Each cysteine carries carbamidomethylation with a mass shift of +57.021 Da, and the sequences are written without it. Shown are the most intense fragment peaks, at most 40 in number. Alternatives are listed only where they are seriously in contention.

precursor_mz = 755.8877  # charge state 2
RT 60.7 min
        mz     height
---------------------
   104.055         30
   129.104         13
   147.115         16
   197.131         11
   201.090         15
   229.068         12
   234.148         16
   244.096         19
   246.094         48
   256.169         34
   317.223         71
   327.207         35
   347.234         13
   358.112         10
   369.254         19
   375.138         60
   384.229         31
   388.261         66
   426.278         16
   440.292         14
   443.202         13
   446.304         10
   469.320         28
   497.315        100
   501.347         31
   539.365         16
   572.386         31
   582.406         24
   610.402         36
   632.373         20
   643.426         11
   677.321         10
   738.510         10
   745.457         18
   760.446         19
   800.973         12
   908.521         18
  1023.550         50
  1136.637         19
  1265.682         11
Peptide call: MNEIDYLADVISK - 99%
Mods: none
Chemical formula: C66H107N15O23S
Calculated monoisotopic mass: 1509.7385 Da
Bonds covered: 10 of 12
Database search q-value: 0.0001
Residues the ladder does not order: M1-N2, A8-D9
Labelled peaks: 104.055 imm(M), 129.104 y1-H2O, 147.115 y1, 229.068 b2-NH3, 234.148 y2, 246.094 b2, 347.234 y3, 358.112 b3-NH3, 375.138 b3, 446.304 y4, 632.373 y6, 745.457 y7, 908.521 y8, 1023.550 y9, 1136.637 y10, 1265.682 y11

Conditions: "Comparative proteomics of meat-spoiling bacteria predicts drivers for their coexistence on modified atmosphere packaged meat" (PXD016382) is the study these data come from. Conditions of this sample: material: bacterial cells; medium: meat simulation medium; time: exponential growth phase. Enzyme: trypsin. The measurements used Q Exactive HF-X as the mass spectrometer and HCD for fragmentation.